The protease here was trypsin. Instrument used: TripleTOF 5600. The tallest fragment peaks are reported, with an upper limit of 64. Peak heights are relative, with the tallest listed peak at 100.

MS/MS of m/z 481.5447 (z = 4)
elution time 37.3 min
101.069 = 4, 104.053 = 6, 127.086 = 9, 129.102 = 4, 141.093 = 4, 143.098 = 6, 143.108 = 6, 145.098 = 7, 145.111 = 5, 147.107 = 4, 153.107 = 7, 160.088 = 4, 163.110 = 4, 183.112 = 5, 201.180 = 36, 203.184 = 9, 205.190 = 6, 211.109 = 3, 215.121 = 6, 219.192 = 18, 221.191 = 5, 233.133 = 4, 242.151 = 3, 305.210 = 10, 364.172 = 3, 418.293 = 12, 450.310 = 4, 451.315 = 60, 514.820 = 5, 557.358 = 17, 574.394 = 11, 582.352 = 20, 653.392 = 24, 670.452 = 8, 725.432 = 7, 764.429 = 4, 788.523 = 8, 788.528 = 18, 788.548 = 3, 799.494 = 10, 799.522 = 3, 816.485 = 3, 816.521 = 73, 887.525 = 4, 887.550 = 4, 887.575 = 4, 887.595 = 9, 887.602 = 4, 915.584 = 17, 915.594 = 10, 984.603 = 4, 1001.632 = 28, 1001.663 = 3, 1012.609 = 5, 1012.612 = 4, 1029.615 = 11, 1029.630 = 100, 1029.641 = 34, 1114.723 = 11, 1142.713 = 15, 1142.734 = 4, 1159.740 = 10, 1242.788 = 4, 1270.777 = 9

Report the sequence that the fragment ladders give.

Taking the precursor at m/z 481.5447 with its charge of 4+, we get a neutral mass of 1922.150 Da.

From a start of water plus a proton (19.018), the y ions read from the C-terminal end:
y1 451.315: +432.297 = K(+304.21)
y2 582.352: +131.037 = M
y3 653.392: +71.040 = A
Step from the final y ion to the whole peptide (MH+): 1269.76 = residues not identified by this step

Here is the b series, read from the N-terminus and starting from a proton (1.007):
b1 418.293: +417.286 = L/I with the terminal +304.21
b2 574.394: +156.101 = R
b4 816.521: +242.127 = a gap (could be E + L/I, in either order)
b5 915.594: +99.073 = V
b6 1029.641: +114.047 = N
b7 1142.713: +113.072 = L/I
b8 1270.777: +128.064 = Q
Beyond the last b ion, up to the whole peptide (MH+, less water): 634.37 = residues not identified by this step

That gives [iTRAQ8plex]-LR[gap 242.127]VNLQAMK[iTRAQ8plex]; these steps do not settle the rest. Mass does not tell L from I, so L stands for either.

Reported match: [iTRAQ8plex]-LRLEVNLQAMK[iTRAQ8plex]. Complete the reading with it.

The gap of 242.127 is LE, calculated 242.127.
The whole peptide comes to 1922.160 Da, against 1922.150 measured.

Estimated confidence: 99%
Fragment annotation:
- 816.521: b4+
- 451.315: y1+
- 1029.641: b6+
- 1001.632: a6+
- 653.392: y3+
- 582.352: y2+
- 1142.713: b7+
- 418.293: b1+
- 1114.723: a7+
- 574.394: b2+
- 915.594: b5+
- 799.494: b4-NH3+
- 305.210: tag ion
- 1270.777: b8+
- 887.595: a5+
- 670.452: b3-NH3+
- 788.523: a4+
- 104.053: M immonium
- 1012.609: b6-NH3+
- 101.069: Q immonium
- 764.429: y4-NH3+